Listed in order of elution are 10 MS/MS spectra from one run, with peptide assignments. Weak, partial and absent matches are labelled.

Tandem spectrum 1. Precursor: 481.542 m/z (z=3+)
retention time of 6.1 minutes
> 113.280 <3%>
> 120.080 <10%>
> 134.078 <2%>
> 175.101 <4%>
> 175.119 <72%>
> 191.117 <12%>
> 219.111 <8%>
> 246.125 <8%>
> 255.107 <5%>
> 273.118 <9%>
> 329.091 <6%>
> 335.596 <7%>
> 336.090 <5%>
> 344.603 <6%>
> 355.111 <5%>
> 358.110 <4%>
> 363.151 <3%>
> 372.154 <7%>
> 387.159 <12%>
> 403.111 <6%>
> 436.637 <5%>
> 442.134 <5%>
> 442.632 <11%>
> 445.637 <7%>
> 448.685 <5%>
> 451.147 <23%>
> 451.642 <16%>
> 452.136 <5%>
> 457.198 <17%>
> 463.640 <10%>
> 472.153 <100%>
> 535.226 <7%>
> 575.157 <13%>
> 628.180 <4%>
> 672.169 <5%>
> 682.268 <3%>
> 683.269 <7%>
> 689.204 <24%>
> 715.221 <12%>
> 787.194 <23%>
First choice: no peptide assigned

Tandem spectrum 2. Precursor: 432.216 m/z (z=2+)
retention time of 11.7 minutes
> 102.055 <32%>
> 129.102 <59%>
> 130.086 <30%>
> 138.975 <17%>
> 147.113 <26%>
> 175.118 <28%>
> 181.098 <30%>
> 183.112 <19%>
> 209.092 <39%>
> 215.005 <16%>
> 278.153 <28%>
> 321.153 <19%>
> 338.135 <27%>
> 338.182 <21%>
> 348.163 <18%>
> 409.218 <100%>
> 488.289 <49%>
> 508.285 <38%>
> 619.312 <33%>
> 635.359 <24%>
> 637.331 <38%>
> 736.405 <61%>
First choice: no peptide assigned

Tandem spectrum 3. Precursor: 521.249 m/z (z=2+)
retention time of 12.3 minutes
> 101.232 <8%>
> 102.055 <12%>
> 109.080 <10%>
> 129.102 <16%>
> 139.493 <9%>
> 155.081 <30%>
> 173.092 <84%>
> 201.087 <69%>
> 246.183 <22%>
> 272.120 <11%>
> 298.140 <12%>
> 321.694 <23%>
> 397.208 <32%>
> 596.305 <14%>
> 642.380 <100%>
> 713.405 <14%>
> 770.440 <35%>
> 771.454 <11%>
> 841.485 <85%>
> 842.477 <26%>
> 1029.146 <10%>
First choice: no confident match

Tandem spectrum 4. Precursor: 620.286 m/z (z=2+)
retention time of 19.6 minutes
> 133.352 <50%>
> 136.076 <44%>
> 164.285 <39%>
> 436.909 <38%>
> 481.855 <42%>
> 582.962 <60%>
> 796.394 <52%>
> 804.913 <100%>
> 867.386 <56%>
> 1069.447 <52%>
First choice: AVAMDTEAFER
How sure: tentative, 50%
Fragment matches: 867.386 = y7; 1069.447 = y9

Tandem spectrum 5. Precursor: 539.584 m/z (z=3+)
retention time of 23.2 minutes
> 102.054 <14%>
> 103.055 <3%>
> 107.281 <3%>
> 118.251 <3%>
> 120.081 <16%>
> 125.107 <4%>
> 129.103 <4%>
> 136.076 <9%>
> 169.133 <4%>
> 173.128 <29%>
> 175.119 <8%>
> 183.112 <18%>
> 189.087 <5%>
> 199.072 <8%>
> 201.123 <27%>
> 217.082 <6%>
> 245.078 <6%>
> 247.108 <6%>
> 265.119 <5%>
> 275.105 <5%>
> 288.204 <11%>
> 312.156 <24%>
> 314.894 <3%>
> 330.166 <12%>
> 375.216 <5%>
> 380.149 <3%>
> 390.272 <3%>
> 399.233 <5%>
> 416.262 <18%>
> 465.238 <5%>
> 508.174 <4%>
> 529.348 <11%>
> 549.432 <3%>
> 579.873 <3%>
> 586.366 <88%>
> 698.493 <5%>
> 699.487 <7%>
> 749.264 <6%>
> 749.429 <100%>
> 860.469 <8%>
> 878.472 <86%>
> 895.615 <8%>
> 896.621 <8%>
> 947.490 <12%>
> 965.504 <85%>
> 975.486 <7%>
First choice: unknown
Part of the spectrum fits: LSEYGLQLR (2+), giving 175.119 = y1; 201.123 = b2; 288.204 = y2; 330.166 = b3; 416.262 = y3; 529.348 = y4; 586.366 = y5; 749.429 = y6; 878.472 = y7; 965.504 = y8

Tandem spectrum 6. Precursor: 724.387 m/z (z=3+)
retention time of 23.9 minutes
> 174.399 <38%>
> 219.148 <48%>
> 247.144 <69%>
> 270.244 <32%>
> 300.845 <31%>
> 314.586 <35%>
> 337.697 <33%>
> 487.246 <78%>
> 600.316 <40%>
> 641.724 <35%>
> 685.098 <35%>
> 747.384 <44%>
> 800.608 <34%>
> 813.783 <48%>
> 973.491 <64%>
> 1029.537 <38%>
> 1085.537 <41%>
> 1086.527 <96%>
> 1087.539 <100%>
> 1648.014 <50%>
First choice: not identified

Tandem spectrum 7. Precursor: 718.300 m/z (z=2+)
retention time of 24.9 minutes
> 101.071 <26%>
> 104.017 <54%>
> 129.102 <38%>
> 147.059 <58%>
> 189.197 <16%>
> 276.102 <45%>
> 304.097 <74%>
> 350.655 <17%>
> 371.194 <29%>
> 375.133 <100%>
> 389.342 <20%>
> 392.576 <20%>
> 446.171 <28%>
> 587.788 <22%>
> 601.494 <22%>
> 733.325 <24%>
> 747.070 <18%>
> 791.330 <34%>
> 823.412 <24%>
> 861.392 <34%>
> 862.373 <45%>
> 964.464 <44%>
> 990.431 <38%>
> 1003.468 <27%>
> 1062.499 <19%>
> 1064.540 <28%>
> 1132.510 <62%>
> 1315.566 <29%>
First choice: not identified

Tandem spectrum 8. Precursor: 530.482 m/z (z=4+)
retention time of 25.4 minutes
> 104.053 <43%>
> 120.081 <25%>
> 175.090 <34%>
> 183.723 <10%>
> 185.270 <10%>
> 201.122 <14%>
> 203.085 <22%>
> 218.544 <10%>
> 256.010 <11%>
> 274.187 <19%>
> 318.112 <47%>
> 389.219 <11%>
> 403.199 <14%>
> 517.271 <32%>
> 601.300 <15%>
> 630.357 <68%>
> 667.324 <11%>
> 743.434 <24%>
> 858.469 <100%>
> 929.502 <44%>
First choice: unidentified
Part of the spectrum fits: MADILQDVR (2+), giving 203.085 = b2; 274.187 = y2; 318.112 = b3; 517.271 = y4; 630.357 = y5; 858.469 = y7; 929.502 = y8

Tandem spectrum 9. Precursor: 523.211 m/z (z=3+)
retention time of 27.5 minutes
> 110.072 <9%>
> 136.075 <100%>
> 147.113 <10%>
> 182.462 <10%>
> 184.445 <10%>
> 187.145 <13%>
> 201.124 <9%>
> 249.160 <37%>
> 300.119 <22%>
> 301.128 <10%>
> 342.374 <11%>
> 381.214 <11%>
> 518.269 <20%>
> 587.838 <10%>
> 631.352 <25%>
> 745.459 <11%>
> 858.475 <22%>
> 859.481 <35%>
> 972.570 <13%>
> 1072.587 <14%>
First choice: no confident match

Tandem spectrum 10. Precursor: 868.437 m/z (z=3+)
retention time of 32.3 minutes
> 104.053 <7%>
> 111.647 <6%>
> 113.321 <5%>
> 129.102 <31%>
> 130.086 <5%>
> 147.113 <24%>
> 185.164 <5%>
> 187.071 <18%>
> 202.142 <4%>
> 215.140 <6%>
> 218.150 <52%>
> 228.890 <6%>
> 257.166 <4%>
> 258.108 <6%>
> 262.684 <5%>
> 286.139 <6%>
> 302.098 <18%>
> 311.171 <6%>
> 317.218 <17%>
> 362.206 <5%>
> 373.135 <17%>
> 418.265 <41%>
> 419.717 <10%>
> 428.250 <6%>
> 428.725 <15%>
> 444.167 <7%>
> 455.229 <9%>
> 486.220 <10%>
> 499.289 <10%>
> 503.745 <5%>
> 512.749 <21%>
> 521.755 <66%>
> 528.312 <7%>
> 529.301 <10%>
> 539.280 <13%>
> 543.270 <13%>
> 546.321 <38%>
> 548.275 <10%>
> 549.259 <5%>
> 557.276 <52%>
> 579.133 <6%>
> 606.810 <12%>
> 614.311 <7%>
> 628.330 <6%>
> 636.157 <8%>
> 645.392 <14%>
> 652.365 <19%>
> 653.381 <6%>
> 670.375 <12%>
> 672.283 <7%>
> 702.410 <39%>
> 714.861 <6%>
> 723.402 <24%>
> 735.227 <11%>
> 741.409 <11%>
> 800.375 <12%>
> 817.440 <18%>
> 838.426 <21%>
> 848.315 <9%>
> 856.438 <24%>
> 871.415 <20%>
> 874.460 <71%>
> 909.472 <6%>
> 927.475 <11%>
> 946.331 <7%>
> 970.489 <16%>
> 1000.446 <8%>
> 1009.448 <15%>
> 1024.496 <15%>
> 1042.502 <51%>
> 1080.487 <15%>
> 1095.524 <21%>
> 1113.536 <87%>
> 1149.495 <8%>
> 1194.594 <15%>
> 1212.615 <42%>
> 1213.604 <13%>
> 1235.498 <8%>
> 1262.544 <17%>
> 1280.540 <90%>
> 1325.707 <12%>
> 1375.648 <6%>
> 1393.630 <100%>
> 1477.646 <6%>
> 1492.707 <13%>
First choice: unknown

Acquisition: Derived from Eubacterium maltosivorans. Sample conditions: material: cells; medium: basal medium with 2.5 g/L peptone and 2.5 g/L yeast extract; treatment: betaine; dose: 20 mM; time: late exponential phase. Cleaved with trypsin. Peptides were fragmented with HCD and the spectra were recorded on Orbitrap Exploris 480.